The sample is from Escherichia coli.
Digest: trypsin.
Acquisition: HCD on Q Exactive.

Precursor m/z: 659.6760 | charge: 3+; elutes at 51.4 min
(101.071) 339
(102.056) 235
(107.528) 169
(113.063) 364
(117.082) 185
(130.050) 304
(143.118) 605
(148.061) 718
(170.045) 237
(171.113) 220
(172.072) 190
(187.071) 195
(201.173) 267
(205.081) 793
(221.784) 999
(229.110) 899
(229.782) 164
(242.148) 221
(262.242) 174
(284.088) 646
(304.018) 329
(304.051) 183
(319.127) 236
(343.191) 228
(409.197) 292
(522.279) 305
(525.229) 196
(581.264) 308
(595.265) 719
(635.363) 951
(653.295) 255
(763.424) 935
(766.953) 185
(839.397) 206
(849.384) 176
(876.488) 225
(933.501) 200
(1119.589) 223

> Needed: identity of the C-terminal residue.
Glutamate (E).

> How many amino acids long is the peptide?
Length: 19 residues.

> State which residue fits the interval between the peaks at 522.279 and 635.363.
The spacing of 113.084 matches leucine or isoleucine (L/I), whose residue mass is 113.084.

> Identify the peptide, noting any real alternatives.
RHDIIQLGGENLAAGLNGE
Confidence in the match: 99%
Close rivals: -

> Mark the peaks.
ion	m/z
b(5)	635.363
b(6)	763.424
y(2)	205.081
y(1)	148.061
Q immonium	101.071
b(4)	522.279
y(1)-H2O	130.050
b(3)	409.197
y(3)	319.127
E immonium	102.056
b(10)	1119.589
internal AGL	242.148
y(2)-H2O	187.071

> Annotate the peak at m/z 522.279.
At m/z 522.279 the ion is b(4), which denotes the first 4 residues (RHDI), charge 1+.

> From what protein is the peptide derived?
Ferric enterobactin-binding periplasmic protein FepB (fepB, P0AEL6), residues 242 to 260.

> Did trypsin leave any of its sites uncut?
1, after R1.

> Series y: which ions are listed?
y1, y2 and y3.